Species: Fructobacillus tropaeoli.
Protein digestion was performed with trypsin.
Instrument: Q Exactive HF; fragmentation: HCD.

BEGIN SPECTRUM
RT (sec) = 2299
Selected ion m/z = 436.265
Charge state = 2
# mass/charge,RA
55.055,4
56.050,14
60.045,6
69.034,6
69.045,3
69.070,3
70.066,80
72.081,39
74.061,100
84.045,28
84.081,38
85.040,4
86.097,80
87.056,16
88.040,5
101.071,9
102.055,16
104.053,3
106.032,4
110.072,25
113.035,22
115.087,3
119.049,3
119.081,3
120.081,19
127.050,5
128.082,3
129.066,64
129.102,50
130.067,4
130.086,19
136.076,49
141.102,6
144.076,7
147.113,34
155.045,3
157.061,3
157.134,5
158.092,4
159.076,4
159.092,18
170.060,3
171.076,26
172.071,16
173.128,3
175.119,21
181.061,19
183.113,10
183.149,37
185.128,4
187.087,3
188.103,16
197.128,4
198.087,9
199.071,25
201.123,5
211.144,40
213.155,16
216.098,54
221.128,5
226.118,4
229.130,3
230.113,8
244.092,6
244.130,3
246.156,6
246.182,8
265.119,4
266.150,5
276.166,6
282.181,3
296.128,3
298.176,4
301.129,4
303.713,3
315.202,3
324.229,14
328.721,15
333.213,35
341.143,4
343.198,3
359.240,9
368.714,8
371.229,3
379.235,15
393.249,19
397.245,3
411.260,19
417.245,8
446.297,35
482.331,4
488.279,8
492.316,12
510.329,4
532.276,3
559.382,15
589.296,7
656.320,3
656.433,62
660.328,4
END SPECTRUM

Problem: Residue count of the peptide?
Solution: Residues: 8.

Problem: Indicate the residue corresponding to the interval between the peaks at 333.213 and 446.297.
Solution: They sit 113.084 apart, and that matches leucine or isoleucine (L/I) (residue mass 113.084).

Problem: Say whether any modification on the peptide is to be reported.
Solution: No.

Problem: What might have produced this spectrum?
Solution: TNPLISVK
Probability: 99%

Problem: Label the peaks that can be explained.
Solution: imm S = 60.045 | imm P = 70.066 | imm V = 72.081 | a1 = 74.061 | imm K-NH3 = 84.081 | imm L/I = 86.097 | imm N = 87.056 | y1-H2O = 129.102 | y1-NH3 = 130.086 | y1 = 147.113 | int. IS-CO = 173.128 | int. IS-H2O = 183.113 | int. PL-CO = 183.149 | a2 = 188.103 | b2-H2O = 198.087 | b2-NH3 = 199.071 | int. IS = 201.123 | int. PL = 211.144 | b2 = 216.098 | y2 = 246.182 | y3-H2O = 315.202 | int. PLI = 324.229 | y6^2 = 328.721 | y3 = 333.213 | int. PLIS = 411.260 | y4 = 446.297 | int. PLISV = 510.329 | y5 = 559.382 | y6 = 656.433